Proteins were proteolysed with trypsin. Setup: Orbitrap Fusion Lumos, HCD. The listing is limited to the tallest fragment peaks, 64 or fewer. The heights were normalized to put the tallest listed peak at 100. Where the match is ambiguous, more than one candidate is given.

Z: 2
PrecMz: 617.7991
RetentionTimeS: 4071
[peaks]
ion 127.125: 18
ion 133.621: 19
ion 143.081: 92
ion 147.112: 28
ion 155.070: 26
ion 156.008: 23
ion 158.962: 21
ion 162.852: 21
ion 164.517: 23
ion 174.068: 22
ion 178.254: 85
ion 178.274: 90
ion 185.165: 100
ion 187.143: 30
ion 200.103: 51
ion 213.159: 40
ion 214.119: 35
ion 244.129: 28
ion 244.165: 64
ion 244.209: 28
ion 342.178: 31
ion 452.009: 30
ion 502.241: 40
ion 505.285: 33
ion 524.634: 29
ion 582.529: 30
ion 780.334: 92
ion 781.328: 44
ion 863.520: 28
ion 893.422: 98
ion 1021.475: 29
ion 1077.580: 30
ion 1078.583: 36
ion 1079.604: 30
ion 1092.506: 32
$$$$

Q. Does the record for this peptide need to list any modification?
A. Yes, it has carbamylation on the N-terminus and carbamidomethylation on C5.

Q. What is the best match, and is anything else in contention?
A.
- [Carbamyl]-VAQLC[Carbamidomethyl]DFNPK, 85%
- something else, 15%

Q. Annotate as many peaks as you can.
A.
b1: 143.08
y1: 147.11
b2: 214.12
y2: 244.17
b3: 342.18
y8-H2O++: 502.24
y4: 505.29
y6: 780.33
y7: 893.42
y8: 1021.48
y9: 1092.51

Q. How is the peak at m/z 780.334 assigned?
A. m/z 780.334 corresponds to y6, i.e. the last 6 residues (CDFNPK), charge 1+.

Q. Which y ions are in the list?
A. y1, y2, y4, y6, y7, y8 and y9.